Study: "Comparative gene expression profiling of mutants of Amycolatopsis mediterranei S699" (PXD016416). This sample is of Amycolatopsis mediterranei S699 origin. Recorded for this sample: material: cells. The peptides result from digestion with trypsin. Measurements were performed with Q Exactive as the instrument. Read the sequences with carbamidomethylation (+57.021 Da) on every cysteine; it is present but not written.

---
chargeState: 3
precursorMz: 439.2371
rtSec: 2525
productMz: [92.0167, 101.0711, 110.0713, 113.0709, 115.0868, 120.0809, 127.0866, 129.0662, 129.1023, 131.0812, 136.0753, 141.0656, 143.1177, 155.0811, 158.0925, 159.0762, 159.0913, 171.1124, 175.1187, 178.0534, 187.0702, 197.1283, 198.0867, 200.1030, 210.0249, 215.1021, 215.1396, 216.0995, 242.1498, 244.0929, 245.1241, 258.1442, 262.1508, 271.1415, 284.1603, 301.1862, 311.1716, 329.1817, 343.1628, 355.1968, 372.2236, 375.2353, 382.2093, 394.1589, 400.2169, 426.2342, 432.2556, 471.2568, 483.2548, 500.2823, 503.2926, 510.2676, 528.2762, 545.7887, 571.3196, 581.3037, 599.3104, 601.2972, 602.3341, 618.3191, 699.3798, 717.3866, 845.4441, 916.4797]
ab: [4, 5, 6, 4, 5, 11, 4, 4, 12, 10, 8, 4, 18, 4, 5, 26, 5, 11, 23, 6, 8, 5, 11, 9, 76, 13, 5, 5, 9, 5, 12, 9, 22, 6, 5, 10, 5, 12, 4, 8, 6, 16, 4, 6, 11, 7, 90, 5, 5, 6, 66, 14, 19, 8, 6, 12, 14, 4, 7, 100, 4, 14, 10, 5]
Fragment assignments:
ion	m/z
int(AG-CO)	101.0711
int(AG)	129.0662
a2	131.0812
b2-H2O	141.0656
int(GL-CO)	143.1177
y1-NH3	158.0925
b2	159.0762
int(GL)	171.1124
y1	175.1187
int(DA)	187.0702
b3-H2O	198.0867
int(AAG)	200.1030
int(VD)	215.1021
b3	216.0995
int(GLA)	242.1498
int(DAG)	244.0929
y2-NH3	245.1241
int(SGL)	258.1442
y2	262.1508
int(AAGA)	271.1415
a4	301.1862
b4-H2O	311.1716
b4	329.1817
int(GAVD)	343.1628
a5	372.2236
y3	375.2353
b5-H2O	382.2093
b5	400.2169
y4	432.2556
b6	471.2568
a7	500.2823
y5	503.2926
b7-H2O	510.2676
b7	528.2762
a8	571.3196
b8-H2O	581.3037
b8	599.3104
y6-NH3	601.2972
y6	618.3191
y7-H2O	699.3798
y7	717.3866
y9	845.4441
y10	916.4797
Candidate sequences:
* ASGLAAGAVDAGISR	firm, 99%
Modified residues: none | Elemental formula: C54H94N18O20 | Precursor error: +0.2 ppm | Protein: Molybdenum cofactor biosynthesis protein (RAM_42715, A0A9R0UDL9) | Location: 107-121 | Protein's organism: Amycolatopsis mediterranei | Neutral mass: 1314.689 Da